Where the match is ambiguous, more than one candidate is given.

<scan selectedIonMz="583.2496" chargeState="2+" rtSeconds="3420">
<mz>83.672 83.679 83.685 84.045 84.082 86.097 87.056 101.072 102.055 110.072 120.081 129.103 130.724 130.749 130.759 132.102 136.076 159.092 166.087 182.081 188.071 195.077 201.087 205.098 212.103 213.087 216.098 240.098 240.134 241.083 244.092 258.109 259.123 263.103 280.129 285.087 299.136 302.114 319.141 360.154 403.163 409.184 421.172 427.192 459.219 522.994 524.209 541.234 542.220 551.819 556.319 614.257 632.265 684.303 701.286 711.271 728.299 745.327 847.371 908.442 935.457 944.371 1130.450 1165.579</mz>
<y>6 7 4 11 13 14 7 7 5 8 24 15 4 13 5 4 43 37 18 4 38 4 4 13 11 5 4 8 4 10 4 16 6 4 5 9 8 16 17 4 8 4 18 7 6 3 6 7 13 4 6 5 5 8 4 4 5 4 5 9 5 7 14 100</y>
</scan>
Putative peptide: QEYPNSQNW [high]
Explained intensity: 39%
Bonds covered: 5 of 8
Organism: Homo sapiens
Neutral mass: 1164.485 Da
Residues whose order the peaks leave open: Q1-E2, P4-N5, S6-Q7
Peak annotations: 84.045 -> imm. E-H2O, 87.056 -> imm. N, 101.072 -> a1, 102.055 -> imm. E, 136.076 -> imm. Y, 159.092 -> imm. W, 205.098 -> y1, 240.098 -> b2-H2O, 241.083 -> b2-NH3, 258.109 -> b2, 299.136 -> int(PNS), 302.114 -> y2-NH3, 319.141 -> y2, 403.163 -> b3-H2O, 421.172 -> b3, 427.192 -> int(PNSQ), 541.234 -> int(PNSQN), 614.257 -> b5-H2O, 632.265 -> b5, 701.286 -> b6-H2O, 728.299 -> y6-NH3, 745.327 -> y6, 944.371 -> b8-NH3

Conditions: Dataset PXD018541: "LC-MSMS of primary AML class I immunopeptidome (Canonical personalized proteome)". Organism(s): Homo sapiens. Protease treatment was omitted before the peptides were measured. Instrument of acquisition: Q Exactive HF.